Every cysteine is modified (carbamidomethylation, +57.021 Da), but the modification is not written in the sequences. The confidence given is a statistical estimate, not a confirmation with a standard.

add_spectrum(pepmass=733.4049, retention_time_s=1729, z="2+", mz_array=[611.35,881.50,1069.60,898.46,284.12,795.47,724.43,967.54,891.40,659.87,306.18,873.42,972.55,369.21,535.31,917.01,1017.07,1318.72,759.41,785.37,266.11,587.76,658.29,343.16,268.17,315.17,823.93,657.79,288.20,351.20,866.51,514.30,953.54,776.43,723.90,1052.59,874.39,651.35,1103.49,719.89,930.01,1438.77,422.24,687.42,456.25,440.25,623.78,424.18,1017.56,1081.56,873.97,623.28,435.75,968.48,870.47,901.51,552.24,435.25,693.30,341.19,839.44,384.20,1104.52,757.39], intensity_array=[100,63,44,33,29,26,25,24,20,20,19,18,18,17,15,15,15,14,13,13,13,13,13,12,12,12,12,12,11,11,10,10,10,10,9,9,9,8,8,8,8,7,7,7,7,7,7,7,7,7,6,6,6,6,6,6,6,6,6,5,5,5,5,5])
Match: EGPLPADVTGVIAAR
Probability correct: 90%
Calculated mass: 1464.7936 Da
Error: +1.1 ppm
Cleavages seen: 5 of 14
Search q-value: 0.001
Measured neutral mass: 1464.795 Da
Order not shown by the fragments: E1-P3, D7-V8, T9-R15
Peak assignments:
* 266.11 = b_3-H2O
* 284.12 = b_3
* 535.31 = y_11²⁺
* 659.87 = y_14-H2O²⁺
* 687.42 = y_7
* 901.51 = y_9
* 972.55 = y_10
* 1052.59 = y_11-NH3
* 1069.60 = y_11
Apparently also in the isolation window: FVHFDSSAPDAASAALPPELR, 3+, precursor 733.37. Ions: y_2 288.20, b_3 384.20, y_4 514.30, y_5 611.35, y_6 724.43, y_7 795.47, y_8 866.51, b_8 891.40, y_9 953.54

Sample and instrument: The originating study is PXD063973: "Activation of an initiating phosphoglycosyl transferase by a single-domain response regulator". The material is from Myxococcus xanthus DK 1622. Proteolysis was carried out with trypsin. Instrument: Orbitrap Exploris 480, HCD.